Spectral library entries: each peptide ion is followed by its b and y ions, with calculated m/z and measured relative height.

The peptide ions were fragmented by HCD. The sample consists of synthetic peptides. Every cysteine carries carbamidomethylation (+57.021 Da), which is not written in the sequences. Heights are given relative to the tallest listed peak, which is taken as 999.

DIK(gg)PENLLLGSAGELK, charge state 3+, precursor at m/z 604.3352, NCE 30
[147.1128, 120] = y1
[229.1183, 160] = b2
[260.1969, 120] = y2
[387.7214, 70] = y8++
[446.2609, 140] = y4
[462.7429, 100] = b7++
[471.2562, 210] = b3
[517.2980, 120] = y5
[604.3301, 729] = y6
[661.3515, 999] = y7
[670.8746, 70] = y13++
[774.4356, 889] = y8
[791.9436, 180] = y14++
[811.3945, 190] = b6
[887.5197, 190] = y9
[924.4785, 480] = b7
[1037.5626, 170] = b8

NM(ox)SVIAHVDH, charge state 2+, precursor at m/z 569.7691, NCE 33
[156.0768, 999] = y1
[262.0856, 220] = b2
[271.1037, 130] = y2
[349.1176, 40] = b3
[370.1721, 90] = y3
[507.2310, 130] = y4
[561.2701, 20] = b5
[578.2681, 170] = y5
[691.3522, 180] = y6
[790.4206, 80] = y7
[877.4526, 160] = y8

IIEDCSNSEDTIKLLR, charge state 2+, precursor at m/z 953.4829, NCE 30
[175.1190, 160] = y1
[227.1754, 310] = b2
[288.2030, 150] = y2
[356.2180, 70] = b3
[401.2871, 240] = y3
[471.2449, 110] = b4
[529.3820, 270] = y4
[631.2756, 30] = b5
[638.3488, 30] = y11++
[642.4661, 60] = y5
[718.3641, 430] = y12++
[743.5138, 190] = y6
[775.8776, 370] = y13++
[832.3505, 30] = b7
[840.3989, 999] = y14++
[858.5407, 190] = y7
[896.9409, 410] = y15++
[987.5833, 170] = y8
[1074.6154, 290] = y9
[1163.4521, 60] = b10
[1188.6583, 260] = y10
[1275.6903, 370] = y11
[1435.7209, 170] = y12
[1550.7479, 210] = y13
[1618.7629, 20] = b14
[1679.7905, 180] = y14
[1731.8469, 20] = b15

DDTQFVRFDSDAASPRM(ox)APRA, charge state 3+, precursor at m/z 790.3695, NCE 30
[522.2744, 999] = y10++
[623.3038, 300] = y12++
[1124.5007, 100] = b9
[1326.5597, 400] = b11

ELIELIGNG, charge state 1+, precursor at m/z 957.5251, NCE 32
[190.0822, 60] = y2
[243.1339, 819] = b2
[247.1037, 50] = y3
[356.2180, 819] = b3
[485.2606, 999] = b4
[598.3447, 390] = b5

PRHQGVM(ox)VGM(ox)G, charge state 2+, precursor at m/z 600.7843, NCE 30
[223.0747, 350] = y2
[254.1611, 220] = b2
[280.0962, 290] = y3
[338.1879, 180] = b6++
[379.1646, 130] = y4
[391.2201, 120] = b3
[411.7056, 999] = b7++
[461.2398, 230] = b8++
[489.7505, 619] = b9++
[519.2786, 240] = b4
[526.2000, 110] = y5
[563.2682, 480] = b10++
[675.3685, 420] = b6
[822.4039, 330] = b7
[921.4724, 210] = b8
[978.4938, 190] = b9

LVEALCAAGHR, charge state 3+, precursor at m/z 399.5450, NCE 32
[156.5926, 30] = y2++
[175.1190, 410] = y1
[213.1598, 230] = b2
[220.6219, 30] = y4++
[312.1779, 50] = y2
[336.1557, 140] = y6++
[342.2024, 60] = b3
[369.1993, 400] = y3
[392.6978, 60] = y7++
[413.2395, 130] = b4
[428.2163, 40] = y8++
[440.2365, 759] = y4
[492.7376, 30] = y9++
[511.2736, 909] = y5
[671.3042, 999] = y6
[784.3882, 230] = y7
[855.4254, 160] = y8
[984.4680, 40] = y9

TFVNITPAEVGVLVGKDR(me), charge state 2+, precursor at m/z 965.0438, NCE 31
[189.1346, 70] = y1
[249.1234, 250] = b2
[348.1918, 60] = b3
[462.2347, 150] = b4
[489.2780, 20] = y4
[575.3188, 70] = b5
[588.3464, 20] = y5
[627.3643, 110] = y12++
[676.3665, 80] = b6
[677.8881, 110] = y13++
[701.4304, 30] = y6
[791.4516, 30] = y15++
[840.9858, 30] = y16++
[857.5203, 110] = y8
[956.5887, 100] = y9
[1085.6313, 50] = y10
[1156.6685, 30] = y11
[1253.7212, 999] = y12
[1354.7689, 420] = y13
[1467.8529, 60] = y14
[1581.8959, 50] = y15

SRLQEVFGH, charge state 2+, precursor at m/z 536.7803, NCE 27
[156.0768, 845] = y1
[213.0982, 500] = y2
[360.1666, 269] = y3
[459.2350, 77] = y4
[485.2831, 38] = b4
[614.3256, 192] = b5
[713.3940, 346] = b6
[829.4203, 77] = y7
[860.4625, 500] = b7
[917.4839, 999] = b8

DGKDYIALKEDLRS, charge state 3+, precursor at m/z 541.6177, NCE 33
[106.0499, 20] = y1
[173.0557, 30] = b2
[262.1510, 30] = y2
[301.1506, 80] = b3
[310.1559, 10] = y5++
[374.2034, 380] = y6++
[375.2350, 999] = y3
[382.1847, 10] = b7++
[416.1776, 180] = b4
[430.7455, 150] = y7++
[466.2640, 180] = y8++
[490.2620, 260] = y4
[522.8060, 130] = y9++
[567.2955, 80] = b10++
[579.2409, 270] = b5
[604.3377, 190] = y10++
[619.3046, 959] = y5
[624.8090, 150] = b11++
[661.8512, 589] = y11++
[692.3250, 210] = b6
[725.8986, 80] = y12++
[747.3995, 609] = y6
[754.4094, 50] = y13++
[763.3621, 310] = b7
[860.4836, 230] = y7
[876.4462, 120] = b8
[931.5208, 210] = y8
[1044.6047, 30] = y9

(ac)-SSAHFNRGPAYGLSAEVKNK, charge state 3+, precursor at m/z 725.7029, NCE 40
[131.0815, 100] = y2++
[147.1128, 290] = y1
[217.0819, 100] = b2
[261.1557, 999] = y2
[288.1190, 380] = b3
[389.2507, 260] = y3
[421.6988, 110] = b7++
[425.1779, 519] = b4
[450.2096, 290] = b8++
[488.3191, 140] = y4
[498.7359, 170] = b9++
[534.2545, 579] = b10++
[572.2463, 190] = b5
[615.7861, 300] = b11++
[644.2969, 919] = b12++
[686.2892, 70] = b6
[688.3988, 60] = y6
[700.8389, 380] = b13++
[744.3549, 290] = b14++
[842.3904, 160] = b7
[844.3948, 80] = b16++
[899.4119, 120] = b8
[944.4948, 60] = y17++
[945.5364, 80] = y9
[1067.5017, 80] = b10
[1230.5651, 70] = b11
[1287.5865, 110] = b12
[1400.6705, 90] = b13